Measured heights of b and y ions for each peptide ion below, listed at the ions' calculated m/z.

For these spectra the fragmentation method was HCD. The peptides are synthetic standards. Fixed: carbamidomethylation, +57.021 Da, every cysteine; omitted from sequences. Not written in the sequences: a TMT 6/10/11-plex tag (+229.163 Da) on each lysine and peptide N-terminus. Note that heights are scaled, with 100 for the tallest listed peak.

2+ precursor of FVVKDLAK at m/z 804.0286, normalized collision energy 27
376.276,46 y1
377.239,29 b1
447.313,24 y2
476.307,31 b2
516.845,9 y5^2+
524.334,43 b5^2+
560.397,100 y3
566.379,16 y6^2+
575.375,24 b3
580.876,8 b6^2+
615.913,22 y7^2+
616.394,18 b7^2+
675.424,23 y4
932.633,17 b4
1032.682,20 y5
1047.660,72 b5
1131.750,15 y6
1160.744,12 b6
1230.819,15 y7
1231.781,21 b7

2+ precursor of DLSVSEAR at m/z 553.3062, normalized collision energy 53
175.119,93 y1
246.156,81 y2
345.197,100 b1
375.199,3 y3
458.281,48 b2
462.231,5 y4
545.313,80 b3
561.299,3 y5
644.382,13 b4
648.331,4 y6
731.414,7 b5
761.415,16 y7

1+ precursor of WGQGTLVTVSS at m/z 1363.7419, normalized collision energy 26
416.250,8 b1
473.271,4 b2
601.330,15 b3
658.351,6 b4
759.399,17 b5
872.483,46 b6
948.500,7 y10
971.551,100 b7
1072.599,51 b8
1171.667,79 b9
1258.699,39 b10

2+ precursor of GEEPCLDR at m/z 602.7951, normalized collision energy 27
175.119,100 y1
287.192,3 b1
290.146,2 y2
403.230,2 y3
416.234,17 b2
545.277,60 b3
642.330,2 b4
660.313,45 y5
789.356,6 y6
802.360,8 b5
915.444,5 b6
1030.471,38 b7